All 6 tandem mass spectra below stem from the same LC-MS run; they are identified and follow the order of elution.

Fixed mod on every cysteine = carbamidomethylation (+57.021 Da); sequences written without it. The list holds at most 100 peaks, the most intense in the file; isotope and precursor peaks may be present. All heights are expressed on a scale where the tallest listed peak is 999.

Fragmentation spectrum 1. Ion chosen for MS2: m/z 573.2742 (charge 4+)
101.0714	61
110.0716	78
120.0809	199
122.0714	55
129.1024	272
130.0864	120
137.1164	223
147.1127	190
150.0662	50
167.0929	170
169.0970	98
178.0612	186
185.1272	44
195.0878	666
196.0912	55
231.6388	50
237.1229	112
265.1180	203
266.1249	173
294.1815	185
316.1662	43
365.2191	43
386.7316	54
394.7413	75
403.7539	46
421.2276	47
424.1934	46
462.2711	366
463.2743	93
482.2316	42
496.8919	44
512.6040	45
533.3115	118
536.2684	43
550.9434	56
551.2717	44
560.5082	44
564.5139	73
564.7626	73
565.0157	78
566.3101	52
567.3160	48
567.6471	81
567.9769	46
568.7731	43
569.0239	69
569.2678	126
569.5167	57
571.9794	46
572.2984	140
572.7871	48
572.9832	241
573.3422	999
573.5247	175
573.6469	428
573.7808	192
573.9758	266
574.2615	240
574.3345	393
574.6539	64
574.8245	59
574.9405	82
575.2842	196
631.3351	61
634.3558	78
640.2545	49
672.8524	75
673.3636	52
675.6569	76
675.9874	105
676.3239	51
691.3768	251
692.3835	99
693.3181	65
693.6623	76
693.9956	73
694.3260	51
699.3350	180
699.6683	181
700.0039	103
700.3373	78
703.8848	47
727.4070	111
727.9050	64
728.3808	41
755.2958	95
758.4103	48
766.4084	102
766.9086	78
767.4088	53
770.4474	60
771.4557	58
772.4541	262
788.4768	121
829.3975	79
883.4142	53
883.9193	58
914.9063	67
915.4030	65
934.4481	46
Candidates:
- GHAGTTDN[Deamidated]EKRSESQGTAPAFK: 0.99
Modified residues: deamidation on N8
Calculated mass: 2289.0622 Da
Marked peaks:
- imm(Q), 101.0714
- imm(H), 110.0716
- imm(F), 120.0809
- y1-18, 129.1024
- y1-17, 130.0864
- y1, 147.1127
- a2, 167.0929
- int AP, 169.0970
- b2, 195.0878
- b2 iso1, 196.0912
- y4(2+), 231.6388
- b3, 266.1249
- y2, 294.1815
- int PAF, 316.1662
- y3, 365.2191
- b5, 424.1934
- y4, 462.2711
- y4 iso1, 463.2743
- y14(3+), 512.6040
- y5, 533.3115
- y15(3+), 550.9434
- precursor-18(4+), 568.7731
- precursor-18(4+) iso1, 569.0239
- y6, 634.3558
- y7-18, 673.3636
- y19(3+), 675.6569
- y19(3+) iso1, 675.9874
- y19(3+) iso2, 676.3239
- y7, 691.3768
- y7 iso1, 692.3835
- y20(3+), 699.3350
- y20(3+) iso1, 699.6683
- y20(3+) iso2, 700.0039
- y20(3+) iso3, 700.3373
- b8, 755.2958
- y16(2+), 883.4142
- y16(2+) iso1, 883.9193
- b18(2+), 914.9063
- b18(2+) iso1, 915.4030

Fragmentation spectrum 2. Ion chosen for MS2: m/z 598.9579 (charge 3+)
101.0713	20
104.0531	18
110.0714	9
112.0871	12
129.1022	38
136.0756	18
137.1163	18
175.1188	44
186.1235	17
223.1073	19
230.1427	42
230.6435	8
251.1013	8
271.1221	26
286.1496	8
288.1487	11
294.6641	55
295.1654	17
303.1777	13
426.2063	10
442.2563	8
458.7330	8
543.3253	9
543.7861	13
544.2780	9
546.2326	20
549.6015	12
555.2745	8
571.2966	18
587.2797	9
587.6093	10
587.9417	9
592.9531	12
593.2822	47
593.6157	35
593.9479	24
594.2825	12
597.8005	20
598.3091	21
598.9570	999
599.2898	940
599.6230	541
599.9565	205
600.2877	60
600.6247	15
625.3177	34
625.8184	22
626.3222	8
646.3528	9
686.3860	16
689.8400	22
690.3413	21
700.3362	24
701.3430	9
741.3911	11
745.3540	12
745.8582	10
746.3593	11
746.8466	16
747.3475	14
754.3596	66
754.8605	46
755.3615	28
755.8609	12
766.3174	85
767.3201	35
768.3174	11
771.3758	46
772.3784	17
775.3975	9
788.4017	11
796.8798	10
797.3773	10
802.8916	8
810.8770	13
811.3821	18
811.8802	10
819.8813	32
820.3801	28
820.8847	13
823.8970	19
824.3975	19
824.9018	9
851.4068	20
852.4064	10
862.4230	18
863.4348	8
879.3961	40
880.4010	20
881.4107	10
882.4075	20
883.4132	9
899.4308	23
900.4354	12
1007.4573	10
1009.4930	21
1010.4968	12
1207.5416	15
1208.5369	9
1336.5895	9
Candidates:
- MREEYGIQAEERQR: 0.99
Modified residues: none
Calculated mass: 1793.8479 Da
Marked peaks:
- imm(Q), 101.0713
- imm(M), 104.0531
- imm(R-17), 112.0871
- imm(Y), 136.0756
- y1, 175.1188
- y3(2+), 230.1427
- y3(2+) iso1, 230.6435
- b2-17, 271.1221
- y2-17, 286.1496
- b2, 288.1487
- y4(2+), 294.6641
- y4(2+) iso1, 295.1654
- y2, 303.1777
- y3-17, 442.2563
- y7(2+), 458.7330
- y9(2+), 543.7861
- b4, 546.2326
- y13(3+), 555.2745
- y4-17, 571.2966
- precursor-18(3+), 592.9531
- precursor-17(3+), 593.2822
- precursor-17(3+) iso1, 593.6157
- precursor-17(3+) iso2, 593.9479
- precursor-17(3+) iso3, 594.2825
- precursor(3+), 598.9570
- precursor(3+) iso1, 599.2898
- precursor(3+) iso2, 599.6230
- precursor(3+) iso3, 599.9565
- y10(2+), 625.3177
- y10(2+) iso1, 625.8184
- y10(2+) iso2, 626.3222
- y11(2+), 689.8400
- y11(2+) iso1, 690.3413
- y5-17, 700.3362
- y5-17 iso1, 701.3430
- y12-18(2+), 745.3540
- y12-18(2+) iso1, 745.8582
- y12-18(2+) iso2, 746.3593
- b12(2+), 746.8466
- b12(2+) iso1, 747.3475
- y12(2+), 754.3596
- y12(2+) iso1, 754.8605
- y12(2+) iso2, 755.3615
- y12(2+) iso3, 755.8609
- b6, 766.3174
- b6 iso1, 767.3201
- b6 iso2, 768.3174
- y6-17, 771.3758
- y6-17 iso1, 772.3784
- y6, 788.4017
- b13(2+), 810.8770
- b13(2+) iso1, 811.3821
- b13(2+) iso2, 811.8802
- y13-17(2+), 823.8970
- y13-17(2+) iso1, 824.3975
- y13-17(2+) iso2, 824.9018
- a7, 851.4068
- a7 iso1, 852.4064
- b7, 879.3961
- b7 iso1, 880.4010
- b7 iso2, 881.4107
- y7-17, 899.4308
- y7-17 iso1, 900.4354
- b8, 1007.4573
- b10, 1207.5416
- b10 iso1, 1208.5369
- b11, 1336.5895

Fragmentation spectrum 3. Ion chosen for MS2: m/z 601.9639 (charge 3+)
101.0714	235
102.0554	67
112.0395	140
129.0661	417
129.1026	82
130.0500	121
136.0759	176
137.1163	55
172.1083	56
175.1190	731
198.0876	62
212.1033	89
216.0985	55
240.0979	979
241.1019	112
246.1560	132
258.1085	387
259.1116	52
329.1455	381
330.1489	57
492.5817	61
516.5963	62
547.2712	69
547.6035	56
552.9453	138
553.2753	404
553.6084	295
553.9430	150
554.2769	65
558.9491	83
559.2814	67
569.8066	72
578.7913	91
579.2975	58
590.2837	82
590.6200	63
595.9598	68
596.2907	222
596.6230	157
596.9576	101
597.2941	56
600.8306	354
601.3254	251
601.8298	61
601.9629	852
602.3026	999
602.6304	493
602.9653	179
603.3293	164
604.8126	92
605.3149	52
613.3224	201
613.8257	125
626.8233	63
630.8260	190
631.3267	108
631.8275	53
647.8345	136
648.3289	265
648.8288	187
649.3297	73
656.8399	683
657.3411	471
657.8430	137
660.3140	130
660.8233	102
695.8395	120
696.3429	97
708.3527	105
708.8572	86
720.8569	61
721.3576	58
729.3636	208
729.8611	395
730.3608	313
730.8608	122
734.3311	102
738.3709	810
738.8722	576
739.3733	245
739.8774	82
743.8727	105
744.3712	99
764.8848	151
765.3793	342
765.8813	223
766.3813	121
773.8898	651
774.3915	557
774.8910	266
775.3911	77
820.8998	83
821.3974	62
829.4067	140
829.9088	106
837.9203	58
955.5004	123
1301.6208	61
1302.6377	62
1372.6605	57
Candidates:
- [Acetyl]-SQAYSSSQRVSSYRR: 0.99
Modified residues: acetylation on the N-terminus
Calculated mass: 1802.8660 Da
Marked peaks:
- imm(Q), 101.0714
- a1, 102.0554
- b1, 130.0500
- imm(Y), 136.0759
- y1, 175.1190
- int SQ-18, 198.0876
- int SQ, 216.0985
- b2-18, 240.0979
- b2-18 iso1, 241.1019
- b2, 258.1085
- b2 iso1, 259.1116
- b3, 329.1455
- b3 iso1, 330.1489
- y12(3+), 492.5817
- y14(3+), 558.9491
- y14(3+) iso1, 559.2814
- y9(2+), 569.8066
- precursor-18(3+), 595.9598
- precursor-17(3+), 596.2907
- precursor-17(3+) iso1, 596.6230
- precursor-17(3+) iso2, 596.9576
- precursor-17(3+) iso3, 597.2941
- precursor(3+), 601.9629
- precursor(3+) iso1, 602.3026
- y10-17(2+), 604.8126
- y10-17(2+) iso1, 605.3149
- y10(2+), 613.3224
- y10(2+) iso1, 613.8257
- y11-18(2+), 647.8345
- y11-17(2+), 648.3289
- y11-17(2+) iso1, 648.8288
- y11-17(2+) iso2, 649.3297
- y11(2+), 656.8399
- y11(2+) iso1, 657.3411
- y11(2+) iso2, 657.8430
- y12-18(2+), 729.3636
- y12-17(2+), 729.8611
- y12-17(2+) iso1, 730.3608
- y12-17(2+) iso2, 730.8608
- y12(2+), 738.3709
- y12(2+) iso1, 738.8722
- y12(2+) iso2, 739.3733
- y12(2+) iso3, 739.8774
- y13-18(2+), 764.8848
- y13-17(2+), 765.3793
- y13-17(2+) iso1, 765.8813
- y13-17(2+) iso2, 766.3813
- y13(2+), 773.8898
- y13(2+) iso1, 774.3915
- y13(2+) iso2, 774.8910
- y13(2+) iso3, 775.3911
- y14-17(2+), 829.4067
- y14-17(2+) iso1, 829.9088
- y14(2+), 837.9203

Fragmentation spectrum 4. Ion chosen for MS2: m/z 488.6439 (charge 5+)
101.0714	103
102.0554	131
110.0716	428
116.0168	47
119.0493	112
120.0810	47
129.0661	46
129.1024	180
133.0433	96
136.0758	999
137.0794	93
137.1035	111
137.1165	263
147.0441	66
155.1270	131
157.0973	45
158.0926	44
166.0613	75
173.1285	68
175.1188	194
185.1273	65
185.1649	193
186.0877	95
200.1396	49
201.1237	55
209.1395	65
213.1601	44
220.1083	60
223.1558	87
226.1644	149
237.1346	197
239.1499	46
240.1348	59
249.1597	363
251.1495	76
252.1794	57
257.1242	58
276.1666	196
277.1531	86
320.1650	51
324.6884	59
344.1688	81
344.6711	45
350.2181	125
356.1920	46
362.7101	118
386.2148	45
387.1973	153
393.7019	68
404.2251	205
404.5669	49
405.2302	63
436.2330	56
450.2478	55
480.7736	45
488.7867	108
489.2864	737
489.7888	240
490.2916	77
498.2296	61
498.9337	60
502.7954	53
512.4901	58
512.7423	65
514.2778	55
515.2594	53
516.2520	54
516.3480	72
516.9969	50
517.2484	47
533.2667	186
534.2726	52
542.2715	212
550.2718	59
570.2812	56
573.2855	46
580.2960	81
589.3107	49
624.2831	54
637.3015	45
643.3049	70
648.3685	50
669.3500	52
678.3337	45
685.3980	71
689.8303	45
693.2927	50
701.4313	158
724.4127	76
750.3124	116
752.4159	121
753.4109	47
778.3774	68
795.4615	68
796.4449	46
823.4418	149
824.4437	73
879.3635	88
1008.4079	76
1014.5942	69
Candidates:
- YIVHLGQHNLQKEEGCEQTR: 0.99
Modified residues: only the fixed ones
Calculated mass: 2438.1761 Da
Marked peaks:
- imm(Q), 101.0714
- imm(E), 102.0554
- imm(H), 110.0716
- imm(C(cam)), 133.0433
- imm(Y), 136.0758
- imm(Y) iso1, 137.0794
- y1-17, 158.0926
- y1, 175.1188
- a2, 249.1597
- y2, 276.1666
- b2, 277.1531
- int IVH, 350.2181
- int NLQ, 356.1920
- y3-18, 386.2148
- y3-17, 387.1973
- y3, 404.2251
- y3 iso1, 405.2302
- int HLGQ, 436.2330
- y4-18, 515.2594
- y4, 533.2667
- y4 iso1, 534.2726
- y5, 693.2927
- y6, 750.3124
- y7, 879.3635
- y8, 1008.4079

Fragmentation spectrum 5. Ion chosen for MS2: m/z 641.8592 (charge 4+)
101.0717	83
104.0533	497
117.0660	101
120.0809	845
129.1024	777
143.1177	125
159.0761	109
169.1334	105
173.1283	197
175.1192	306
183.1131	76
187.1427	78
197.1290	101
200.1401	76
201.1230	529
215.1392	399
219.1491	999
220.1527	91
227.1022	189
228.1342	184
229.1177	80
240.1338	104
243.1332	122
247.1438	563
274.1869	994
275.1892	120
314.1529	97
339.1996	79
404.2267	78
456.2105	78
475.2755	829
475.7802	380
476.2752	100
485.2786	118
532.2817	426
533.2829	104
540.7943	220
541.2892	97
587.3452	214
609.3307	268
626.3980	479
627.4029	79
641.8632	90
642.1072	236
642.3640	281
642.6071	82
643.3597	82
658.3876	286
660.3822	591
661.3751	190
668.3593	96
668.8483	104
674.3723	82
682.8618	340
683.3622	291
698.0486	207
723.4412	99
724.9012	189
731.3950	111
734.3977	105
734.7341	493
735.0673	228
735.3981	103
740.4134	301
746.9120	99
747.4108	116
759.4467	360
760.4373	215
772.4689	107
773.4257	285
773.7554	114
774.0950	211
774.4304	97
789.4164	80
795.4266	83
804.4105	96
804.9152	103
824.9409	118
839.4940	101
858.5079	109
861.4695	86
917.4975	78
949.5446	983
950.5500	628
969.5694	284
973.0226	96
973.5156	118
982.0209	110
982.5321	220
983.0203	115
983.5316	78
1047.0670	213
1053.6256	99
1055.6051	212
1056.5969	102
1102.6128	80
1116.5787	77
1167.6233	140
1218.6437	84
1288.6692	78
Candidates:
- VFVQKEILDKFTEEVVKQTQR: 0.99
Modified residues: none
Calculated mass: 2563.4010 Da
Marked peaks:
- imm(Q), 101.0717
- imm(F), 120.0809
- y1, 175.1192
- a2, 219.1491
- a2 iso1, 220.1527
- b2, 247.1438
- y3, 404.2267
- y8-18(2+), 485.2786
- y4, 532.2817
- y4 iso1, 533.2829
- y10(2+), 609.3307
- y5, 660.3822
- b11(2+), 674.3723
- y11(2+), 682.8618
- y11(2+) iso1, 683.3622
- b12(2+), 724.9012
- b6, 731.3950
- y18(3+), 740.4134
- y12(2+), 746.9120
- y12(2+) iso1, 747.4108
- y6, 759.4467
- y19(3+), 773.4257
- y19(3+) iso1, 773.7554
- y19(3+) iso2, 774.0950
- y19(3+) iso3, 774.4304
- b13(2+), 789.4164
- y13-18(2+), 795.4266
- y13(2+), 804.4105
- y13(2+) iso1, 804.9152
- y7, 858.5079
- y15(2+), 917.4975
- y16-18(2+), 973.0226
- y16-18(2+) iso1, 973.5156
- y16(2+), 982.0209
- y9, 1116.5787

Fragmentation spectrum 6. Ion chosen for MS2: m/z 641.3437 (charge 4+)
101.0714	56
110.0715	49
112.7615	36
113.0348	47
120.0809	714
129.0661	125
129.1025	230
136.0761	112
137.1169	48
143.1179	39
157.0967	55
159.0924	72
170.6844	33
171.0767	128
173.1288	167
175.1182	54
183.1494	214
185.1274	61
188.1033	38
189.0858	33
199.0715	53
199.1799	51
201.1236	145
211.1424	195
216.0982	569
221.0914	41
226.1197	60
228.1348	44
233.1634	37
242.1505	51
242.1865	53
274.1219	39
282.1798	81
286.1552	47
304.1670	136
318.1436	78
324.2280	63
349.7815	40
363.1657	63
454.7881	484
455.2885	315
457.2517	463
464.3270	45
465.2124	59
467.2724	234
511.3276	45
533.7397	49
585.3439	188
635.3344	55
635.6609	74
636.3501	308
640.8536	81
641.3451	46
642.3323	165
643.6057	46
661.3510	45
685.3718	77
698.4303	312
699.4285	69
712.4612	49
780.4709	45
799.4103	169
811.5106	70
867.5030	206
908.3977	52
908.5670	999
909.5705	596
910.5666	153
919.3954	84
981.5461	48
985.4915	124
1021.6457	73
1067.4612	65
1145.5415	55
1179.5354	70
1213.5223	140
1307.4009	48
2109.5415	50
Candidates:
- TNFFGTRDVCTELLPLIKPQGR: 0.90
Modified residues: only the fixed ones
Calculated mass: 2561.3424 Da
Marked peaks:
- imm(Q), 101.0714
- imm(F), 120.0809
- y1, 175.1182
- int LP-28, 183.1494
- a2, 188.1033
- b2-17, 199.0715
- int LP, 211.1424
- b2, 216.0982
- int PQ, 226.1197
- int IK, 242.1865
- int LLP, 324.2280
- b3, 363.1657
- y8(2+), 454.7881
- y8(2+) iso1, 455.2885
- y4, 457.2517
- y9(2+), 511.3276
- y5, 585.3439
- precursor(4+), 641.3451
- y6, 698.4303
- y6 iso1, 699.4285
- y7, 811.5106
- y8, 908.5670
- y8 iso1, 909.5705
- y8 iso2, 910.5666
- y9, 1021.6457

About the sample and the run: Source organism: Homo sapiens. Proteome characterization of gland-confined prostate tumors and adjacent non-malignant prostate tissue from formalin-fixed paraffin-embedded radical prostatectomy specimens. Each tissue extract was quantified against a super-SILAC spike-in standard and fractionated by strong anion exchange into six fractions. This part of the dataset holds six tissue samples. Experimental condition: material: FFPE prostate tissue; extract: whole cell protein extract; method: super-SILAC spike-in, SAX fractionation, Q Exactive. The enzyme used for digestion was trypsin. Which fragmentation method? HCD.